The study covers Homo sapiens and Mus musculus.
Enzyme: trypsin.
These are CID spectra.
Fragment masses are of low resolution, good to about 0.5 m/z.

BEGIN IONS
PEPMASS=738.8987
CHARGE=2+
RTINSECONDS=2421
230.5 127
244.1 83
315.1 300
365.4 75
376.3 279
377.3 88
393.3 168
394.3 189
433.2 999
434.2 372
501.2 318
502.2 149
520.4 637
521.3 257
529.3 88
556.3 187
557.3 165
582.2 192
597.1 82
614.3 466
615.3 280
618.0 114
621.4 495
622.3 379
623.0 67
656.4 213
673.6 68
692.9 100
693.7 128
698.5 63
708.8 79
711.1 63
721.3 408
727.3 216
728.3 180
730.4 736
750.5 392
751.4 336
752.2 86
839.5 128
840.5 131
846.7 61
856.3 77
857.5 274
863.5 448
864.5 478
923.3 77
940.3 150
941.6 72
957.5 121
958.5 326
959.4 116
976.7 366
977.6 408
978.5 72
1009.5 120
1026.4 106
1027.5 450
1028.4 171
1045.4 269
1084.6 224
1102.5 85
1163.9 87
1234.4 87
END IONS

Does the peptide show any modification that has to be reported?
Yes. To be listed: a TMT 6/10/11-plex tag on K11.

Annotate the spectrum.
244.1: b(2); 315.1: b(3); 376.3: y(1); 377.3: y(1) iso1; 433.2: y(2); 434.2: y(2) iso1; 501.2: b(4); 520.4: y(3); 521.3: y(3) iso1; 614.3: b(5); 621.4: y(4); 727.3: b(6); 750.5: y(5); 839.5: b(7)-NH3; 856.3: b(7); 863.5: y(6); 957.5: b(8); 976.7: y(7); 1027.5: b(9)-NH3; 1028.4: b(9)-NH3 iso1

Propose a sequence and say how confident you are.
NEAWILETSGK(tmt)
Chance of being right: 99%

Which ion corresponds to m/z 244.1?
The peak at m/z 244.1 is assigned to b(2), which represents the first 2 residues (NE), charge 1+.

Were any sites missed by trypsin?
No missed sites.

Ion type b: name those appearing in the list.
b2, b3, b4, b5, b6, b7 and b8.